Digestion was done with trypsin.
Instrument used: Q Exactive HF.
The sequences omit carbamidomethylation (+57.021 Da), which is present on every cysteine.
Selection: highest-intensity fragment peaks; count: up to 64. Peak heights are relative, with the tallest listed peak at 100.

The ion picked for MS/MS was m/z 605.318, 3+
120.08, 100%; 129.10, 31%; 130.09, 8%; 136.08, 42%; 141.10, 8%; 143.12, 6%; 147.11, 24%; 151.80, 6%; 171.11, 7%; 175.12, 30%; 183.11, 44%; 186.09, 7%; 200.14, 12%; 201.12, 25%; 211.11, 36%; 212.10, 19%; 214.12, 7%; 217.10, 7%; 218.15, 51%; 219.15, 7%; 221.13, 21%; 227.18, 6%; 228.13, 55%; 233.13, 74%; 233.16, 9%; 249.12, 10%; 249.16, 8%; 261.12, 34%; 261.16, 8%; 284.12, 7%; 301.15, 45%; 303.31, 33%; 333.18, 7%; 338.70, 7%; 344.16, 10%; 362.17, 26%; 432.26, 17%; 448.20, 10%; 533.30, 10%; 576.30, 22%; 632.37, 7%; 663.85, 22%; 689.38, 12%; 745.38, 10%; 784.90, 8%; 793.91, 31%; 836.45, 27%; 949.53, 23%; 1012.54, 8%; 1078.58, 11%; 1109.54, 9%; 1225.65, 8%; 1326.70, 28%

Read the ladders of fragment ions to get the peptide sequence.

The 3+ precursor at m/z 605.318 corresponds to a neutral mass of 1812.932 Da.

Here is the y series, read from the C-terminus and starting from water plus a proton (19.018):
y1 147.11: +128.09 = K
y2 218.15: +71.04 = A
y3 333.18: +115.03 = D
y4 448.20: +115.02 = D
y5 576.30: +128.10 = K
y6 689.38: +113.08 = L/I
y7 836.45: +147.07 = F
y8 949.53: +113.08 = L/I
y9 1078.58: +129.05 = E
y10 1225.65: +147.07 = F
y11 1326.70: +101.05 = T
From the end of the y ladder to the whole peptide (MH+): 487.24 = an open gap

Together the steps give {487.24}TFELFLKDDAK, with each open stretch written as its mass. L = Leu or Ile.

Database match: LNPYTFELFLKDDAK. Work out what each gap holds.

LNPY accounts for the 487.24 gap (calc. 487.243).
Calculated mass 1812.930 Da; observed 1812.932 Da.

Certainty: confident, 99%
Identified fragments: {"147.11": "y1", "218.15": "y2", "333.18": "y3", "448.20": "y4", "576.30": "y5", "689.38": "y6", "836.45": "y7", "949.53": "y8", "1078.58": "y9", "1225.65": "y10", "1326.70": "y11", "663.85": "y11(2+)", "745.38": "y12(2+)", "793.91": "y13(2+)", "228.13": "b2", "129.10": "y1-H2O", "130.09": "y1-NH3", "201.12": "y2-NH3", "784.90": "y13-H2O(2+)", "211.11": "b2-NH3", "200.14": "a2", "212.10": "internal NP", "221.13": "internal TF-CO", "233.13": "internal PY-CO", "233.16": "internal LF-CO", "249.12": "internal TF", "261.12": "internal PY", "261.16": "internal LF", "344.16": "internal PYT-H2O", "362.17": "internal PYT", "120.08": "imm F", "136.08": "imm Y"}